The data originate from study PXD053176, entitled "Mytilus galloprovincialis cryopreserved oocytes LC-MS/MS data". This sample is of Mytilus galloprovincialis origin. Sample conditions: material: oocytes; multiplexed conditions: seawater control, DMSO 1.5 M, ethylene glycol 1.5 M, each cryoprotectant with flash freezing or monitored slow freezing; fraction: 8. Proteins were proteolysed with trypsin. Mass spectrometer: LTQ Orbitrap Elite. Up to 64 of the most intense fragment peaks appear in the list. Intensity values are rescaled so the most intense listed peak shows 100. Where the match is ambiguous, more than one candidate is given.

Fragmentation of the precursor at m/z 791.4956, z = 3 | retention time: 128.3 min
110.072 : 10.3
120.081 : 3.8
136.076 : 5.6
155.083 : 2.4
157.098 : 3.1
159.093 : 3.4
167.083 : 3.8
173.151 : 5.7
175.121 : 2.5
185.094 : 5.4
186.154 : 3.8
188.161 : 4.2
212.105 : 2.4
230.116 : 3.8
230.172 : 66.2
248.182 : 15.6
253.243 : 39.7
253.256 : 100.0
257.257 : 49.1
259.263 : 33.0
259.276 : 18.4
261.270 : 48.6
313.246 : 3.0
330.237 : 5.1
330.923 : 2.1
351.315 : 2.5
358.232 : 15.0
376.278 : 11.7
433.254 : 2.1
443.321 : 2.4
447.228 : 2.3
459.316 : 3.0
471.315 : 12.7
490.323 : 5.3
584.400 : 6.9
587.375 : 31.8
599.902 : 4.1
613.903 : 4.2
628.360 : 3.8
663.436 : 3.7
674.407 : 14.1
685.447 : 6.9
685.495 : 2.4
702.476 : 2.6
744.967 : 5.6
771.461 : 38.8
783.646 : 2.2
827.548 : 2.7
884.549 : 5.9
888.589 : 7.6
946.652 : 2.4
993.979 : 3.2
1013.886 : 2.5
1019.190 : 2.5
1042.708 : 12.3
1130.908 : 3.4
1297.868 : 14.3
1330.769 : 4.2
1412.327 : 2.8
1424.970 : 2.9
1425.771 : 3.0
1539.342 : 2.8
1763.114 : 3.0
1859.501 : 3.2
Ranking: {"[TMT6plex]-QLLTK[TMT6plex]PSVYLPSPNK[TMT6plex]": "confident, 99%"}
Calculated mass: 2371.4448 Da
Matched intensity: 37%
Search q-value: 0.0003
Order taken from the database: P6-S7
Peak identities: 136.076 (imm Y), 230.172 (intact tag), 330.237 (a1), 358.232 (b1), 376.278 (y1), 443.321 (a2), 447.228 (PSVY internal), 471.315 (b2), 490.323 (y2), 584.400 (b3), 587.375 (y3), 613.903 (b7++), 663.436 (b8++), 674.407 (y4), 685.447 (b4), 744.967 (b9++), 771.461 (y5), 884.549 (y6), 1042.708 (b5), 1330.769 (y10)